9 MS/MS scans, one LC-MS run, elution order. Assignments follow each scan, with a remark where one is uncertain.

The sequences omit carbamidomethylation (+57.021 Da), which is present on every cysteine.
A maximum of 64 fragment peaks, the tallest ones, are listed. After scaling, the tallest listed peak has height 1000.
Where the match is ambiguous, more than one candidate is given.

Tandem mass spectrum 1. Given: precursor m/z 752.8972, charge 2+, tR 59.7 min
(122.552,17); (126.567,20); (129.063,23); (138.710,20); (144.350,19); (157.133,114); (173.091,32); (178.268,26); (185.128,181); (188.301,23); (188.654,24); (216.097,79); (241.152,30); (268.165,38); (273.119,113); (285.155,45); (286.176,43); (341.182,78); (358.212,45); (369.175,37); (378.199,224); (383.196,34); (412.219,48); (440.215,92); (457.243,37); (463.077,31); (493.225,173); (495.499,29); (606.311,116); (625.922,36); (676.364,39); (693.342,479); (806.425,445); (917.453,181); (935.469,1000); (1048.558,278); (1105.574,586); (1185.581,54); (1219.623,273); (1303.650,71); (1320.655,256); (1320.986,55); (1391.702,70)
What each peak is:
935.469: y9
1105.574: y11
693.342: y7
806.425: y8
1048.558: y10
1219.623: y12
1320.655: y13
378.199: y4
185.128: b2
917.453: y9-H2O
493.225: y5
606.311: y6
157.133: a2
273.119: int(TNG)
440.215: b5-NH3
216.097: int(TN)
1303.650: y13-NH3
1391.702: y14
285.155: int(NGI)
286.176: b3
268.165: b3-H2O
457.243: b5
383.196: b4-NH3
173.091: int(AT)
Assignment: LATNGIELSLN[Deamidated]GSSK (prob. 99%)
Error: +1.2 ppm

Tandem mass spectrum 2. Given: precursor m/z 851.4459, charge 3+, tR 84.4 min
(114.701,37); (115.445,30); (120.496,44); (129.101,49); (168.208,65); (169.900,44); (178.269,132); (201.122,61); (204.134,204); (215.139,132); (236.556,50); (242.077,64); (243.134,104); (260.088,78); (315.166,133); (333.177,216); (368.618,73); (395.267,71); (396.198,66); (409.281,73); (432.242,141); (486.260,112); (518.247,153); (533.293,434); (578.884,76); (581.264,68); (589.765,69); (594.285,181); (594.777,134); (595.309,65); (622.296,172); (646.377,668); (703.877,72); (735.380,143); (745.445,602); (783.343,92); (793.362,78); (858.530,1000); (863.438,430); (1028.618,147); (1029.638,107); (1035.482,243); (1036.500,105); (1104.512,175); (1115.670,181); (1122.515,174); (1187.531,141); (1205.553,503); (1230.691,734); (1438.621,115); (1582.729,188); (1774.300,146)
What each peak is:
858.530: y8
1230.691: y12
646.377: y6
745.445: y7
1205.553: b11-H2O
533.293: y5
863.438: b7
1035.482: b9
333.177: y3
204.134: y2
1115.670: y11
1104.512: b10-H2O
1122.515: b10
622.296: b5
518.247: b9 2+
735.380: b6
432.242: y4
315.166: y3-H2O
215.139: a2
243.134: b2
260.088: int(GDS)
242.077: int(GDS-H2O)
201.122: int(TV)
129.101: y1-H2O
Assignment: LEQNHLQGDSTVDSGILVLTVEGK (prob. 99%)
Error: +1.1 ppm

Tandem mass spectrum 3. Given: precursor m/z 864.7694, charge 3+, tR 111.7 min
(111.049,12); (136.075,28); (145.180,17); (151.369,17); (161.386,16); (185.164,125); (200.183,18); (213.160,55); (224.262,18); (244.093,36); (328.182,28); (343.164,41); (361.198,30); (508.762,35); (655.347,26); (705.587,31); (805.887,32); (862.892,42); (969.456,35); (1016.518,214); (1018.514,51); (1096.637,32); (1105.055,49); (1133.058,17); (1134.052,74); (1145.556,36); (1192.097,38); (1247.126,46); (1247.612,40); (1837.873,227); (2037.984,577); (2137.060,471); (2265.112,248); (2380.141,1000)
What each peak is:
2380.141: y22
2037.984: y18
2137.060: y19
2265.112: y21
1837.873: y16
1016.518: y8
185.164: a2
213.160: b2
1247.126: y23 2+
862.892: y15 2+
343.164: int(DGAV)
244.093: int(DGA)
1145.556: y9
508.762: y8 2+
361.198: y2
328.182: b3
1133.058: y21 2+
Assignment: VLDGAVTVLDAQSGVEPQTETVWR with a sodium ion in place of a proton (+21.982 Da) (unlocalised) (prob. 40%)

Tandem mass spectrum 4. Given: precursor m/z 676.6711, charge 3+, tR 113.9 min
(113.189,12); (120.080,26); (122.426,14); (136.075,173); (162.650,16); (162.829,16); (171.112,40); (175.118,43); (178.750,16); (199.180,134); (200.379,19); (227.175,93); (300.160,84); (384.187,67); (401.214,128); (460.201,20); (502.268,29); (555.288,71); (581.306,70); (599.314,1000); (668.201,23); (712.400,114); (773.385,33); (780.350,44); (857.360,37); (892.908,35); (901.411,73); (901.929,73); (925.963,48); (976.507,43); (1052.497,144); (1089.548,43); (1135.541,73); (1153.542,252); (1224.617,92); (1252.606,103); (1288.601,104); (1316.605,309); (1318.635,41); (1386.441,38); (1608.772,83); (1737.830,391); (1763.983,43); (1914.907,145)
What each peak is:
599.314: y5
1737.830: y15-CH4SO
1316.605: b11
1153.542: b10
136.075: imm Y
1914.907: y16
1052.497: b9
199.180: a2
401.214: y3
712.400: y6
1288.601: a11
1252.606: b11-CH4SO
227.175: b2
300.160: y5 2+
1135.541: b10-H2O
901.411: y15 2+
581.306: y5-H2O
384.187: y3-NH3
780.350: y13 2+
976.507: y8
175.118: y1
1089.548: b10-CH4SO
171.112: int(AV)
892.908: y15-NH3 2+
502.268: y4
Assignment: ILELM[Oxidation]EAVDTYIPTPER plus a sodium ion in place of a proton (+21.982 Da), site not determined (prob. 90%)

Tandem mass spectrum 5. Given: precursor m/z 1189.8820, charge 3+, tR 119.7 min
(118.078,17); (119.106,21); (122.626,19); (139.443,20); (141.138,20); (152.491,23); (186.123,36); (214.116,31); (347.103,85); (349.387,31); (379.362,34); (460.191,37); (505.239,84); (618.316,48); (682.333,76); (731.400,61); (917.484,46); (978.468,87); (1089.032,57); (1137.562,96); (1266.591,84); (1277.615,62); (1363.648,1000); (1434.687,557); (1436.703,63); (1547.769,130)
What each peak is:
1363.648: y13
1434.687: y14
1547.769: y15
1137.562: y11
347.103: int(CAD)
1266.591: y12
505.239: y5
682.333: y13 2+
731.400: y7
618.316: y6
917.484: y9
Assignment: YM[Oxidation]QPNPENEETVLCADLIAPEGYGEIIGGSER (prob. 90%)
Error: +1.7 ppm

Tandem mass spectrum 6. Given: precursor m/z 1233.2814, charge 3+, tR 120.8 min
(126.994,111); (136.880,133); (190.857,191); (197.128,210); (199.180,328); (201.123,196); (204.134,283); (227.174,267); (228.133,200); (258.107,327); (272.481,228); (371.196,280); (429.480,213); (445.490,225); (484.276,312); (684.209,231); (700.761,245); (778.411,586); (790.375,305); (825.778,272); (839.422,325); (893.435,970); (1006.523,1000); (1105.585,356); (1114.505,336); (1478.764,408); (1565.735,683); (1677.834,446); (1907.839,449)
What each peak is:
1006.523: y9
893.435: y8
1565.735: y14
778.411: y7
1677.834: b14
1105.585: y10
199.180: a2
258.107: int(EQ)
839.422: b14 2+
484.276: b4
204.134: y2
227.174: b2
228.133: int(LN)
Assignment: LLEQLNQPEAHLYQIDVQSDEEVIN[Deamidated]GFEQIGK (prob. 90%)
Error: +1.7 ppm

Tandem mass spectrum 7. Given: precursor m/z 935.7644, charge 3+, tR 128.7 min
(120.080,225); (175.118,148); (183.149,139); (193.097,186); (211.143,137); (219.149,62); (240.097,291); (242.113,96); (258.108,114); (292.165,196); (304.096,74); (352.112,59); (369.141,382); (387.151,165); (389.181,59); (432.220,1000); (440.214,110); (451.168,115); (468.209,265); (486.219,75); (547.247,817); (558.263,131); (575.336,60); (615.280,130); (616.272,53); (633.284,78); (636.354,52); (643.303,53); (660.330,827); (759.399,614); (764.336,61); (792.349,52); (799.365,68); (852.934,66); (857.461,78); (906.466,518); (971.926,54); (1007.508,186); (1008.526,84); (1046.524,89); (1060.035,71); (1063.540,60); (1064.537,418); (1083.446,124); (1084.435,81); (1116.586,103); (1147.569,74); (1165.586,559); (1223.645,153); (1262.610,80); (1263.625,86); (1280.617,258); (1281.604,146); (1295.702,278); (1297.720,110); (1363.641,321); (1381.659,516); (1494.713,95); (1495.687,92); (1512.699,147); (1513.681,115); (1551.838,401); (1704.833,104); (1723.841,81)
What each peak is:
432.220: y4
660.330: y6
547.247: y5
759.399: y7
1165.586: y11
906.466: y8
1381.659: y13
1064.537: y10
369.141: b3-H2O
1363.641: y13-H2O
240.097: b2-H2O
468.209: b4-H2O
1280.617: y12
120.080: imm F
1007.508: y9
387.151: b3
175.118: y1
1512.699: y14
183.149: int(PL-CO)
211.143: int(PL)
558.263: int(PLMTD)
615.280: b5-H2O
1083.446: b9
451.168: int(FMGD)
258.108: b2
1704.833: y16-H2O
1046.524: y10-H2O
1262.610: y12-H2O
633.284: b5
486.219: b4
1147.569: y11-H2O
304.096: int(MGD)
643.303: y6-NH3
Assignment: EQEVFMGDFPLMTDTGTFVIN[Deamidated]GAER (prob. 99%)
Error: +1.4 ppm

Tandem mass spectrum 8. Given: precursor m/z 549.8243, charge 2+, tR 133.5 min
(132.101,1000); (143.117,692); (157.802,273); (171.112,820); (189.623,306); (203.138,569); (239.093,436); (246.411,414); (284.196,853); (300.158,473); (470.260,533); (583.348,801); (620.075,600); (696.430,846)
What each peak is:
132.101: y1
284.196: b3
696.430: b7
171.112: b2
583.348: b6
143.117: a2
203.138: y2
Assignment: AVLIDAIEAAL (prob. 99%)
Error: +0.7 ppm

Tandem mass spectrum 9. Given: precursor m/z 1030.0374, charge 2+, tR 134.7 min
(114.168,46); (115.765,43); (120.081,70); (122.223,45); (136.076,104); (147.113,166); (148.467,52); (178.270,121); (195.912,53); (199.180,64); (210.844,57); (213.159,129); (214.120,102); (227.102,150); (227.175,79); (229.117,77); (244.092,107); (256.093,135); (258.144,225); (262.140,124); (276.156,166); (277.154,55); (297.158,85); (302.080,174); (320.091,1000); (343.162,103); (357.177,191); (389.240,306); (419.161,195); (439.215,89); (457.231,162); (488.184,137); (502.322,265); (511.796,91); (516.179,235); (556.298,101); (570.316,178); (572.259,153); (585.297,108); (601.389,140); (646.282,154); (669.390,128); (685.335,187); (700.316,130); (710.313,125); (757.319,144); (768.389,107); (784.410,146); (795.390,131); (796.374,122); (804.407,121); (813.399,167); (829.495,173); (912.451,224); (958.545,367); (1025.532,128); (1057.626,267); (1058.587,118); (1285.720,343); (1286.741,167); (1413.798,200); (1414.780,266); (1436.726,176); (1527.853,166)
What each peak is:
320.091: b3
958.545: y8
1285.720: y11
389.240: y3
1057.626: y9
502.322: y4
516.179: b5-NH3
258.144: y2-H2O
1413.798: y12
419.161: b4
357.177: int(LQD)
302.080: b3-H2O
829.495: y7
276.156: y2
147.113: y1
457.231: int(DIVE)
646.282: b6
757.319: b7-NH3
601.389: y5
256.093: b3-CH4SO
213.159: int(IV)
244.092: int(QD)
214.120: int(VN)
227.175: int(II)
229.117: int(DI)
199.180: int(II-CO)
Assignment: DGM[Oxidation]VNLQDIVEDIVIIEK (prob. 99%)
Error: +2.3 ppm

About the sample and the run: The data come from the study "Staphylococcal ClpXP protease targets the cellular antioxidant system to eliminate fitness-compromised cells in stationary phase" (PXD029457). Organism: Staphylococcus aureus. The peptides come from proteins digested with trypsin. Spectra from Orbitrap Fusion Lumos.